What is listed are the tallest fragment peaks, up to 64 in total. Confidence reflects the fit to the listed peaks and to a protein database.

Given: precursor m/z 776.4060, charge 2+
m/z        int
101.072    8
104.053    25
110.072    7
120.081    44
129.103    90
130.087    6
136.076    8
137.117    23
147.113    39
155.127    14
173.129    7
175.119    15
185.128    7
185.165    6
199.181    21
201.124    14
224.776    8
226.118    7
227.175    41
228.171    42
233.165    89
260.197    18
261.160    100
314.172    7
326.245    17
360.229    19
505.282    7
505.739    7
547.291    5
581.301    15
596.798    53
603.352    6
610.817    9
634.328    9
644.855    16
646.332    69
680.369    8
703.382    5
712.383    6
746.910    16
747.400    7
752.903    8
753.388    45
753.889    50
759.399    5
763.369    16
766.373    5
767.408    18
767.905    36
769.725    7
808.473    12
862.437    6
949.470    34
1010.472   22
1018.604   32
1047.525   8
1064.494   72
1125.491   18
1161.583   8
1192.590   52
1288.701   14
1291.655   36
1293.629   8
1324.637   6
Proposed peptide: FIVKDSVEENMLK, probability 99%
Molecular formula: C69H114N16O22S; Intensity explained: 63%; Backbone bonds with an ion: 11 of 12; From protein: Helicase-like transcription factor (HLTF, Q14527); Neutral mass: 1550.797 Da; Order not shown by the fragments: F1-I2
Annotated peaks: [(147.113, "y1 +K"), (260.197, "y2 +L"), (505.282, "y4 +NM"), (634.328, "y5 +E"), (763.369, "y6 +E"), (862.437, "y7 +V"), (949.470, "y8 +S"), (1064.494, "y9 +D"), (1192.590, "y10 +K"), (596.798, "y10^2+"), (1291.655, "y11 +V"), (646.332, "y11^2+"), (261.160, "b2 +FI"), (360.229, "b3 +V"), (603.352, "b5 +KD"), (1161.583, "b10"), (581.301, "b10^2+"), (129.103, "y1-H2O"), (130.087, "y1-NH3"), (233.165, "a2"), (767.408, "p-H2O^2+"), (767.905, "p-NH3^2+"), (228.171, "int(VK)"), (104.053, "Imm-M"), (120.081, "Imm-F")]

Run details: The sample was prepared from Homo sapiens. Peptides were produced with trypsin as the protease. Fragment ions were generated by HCD.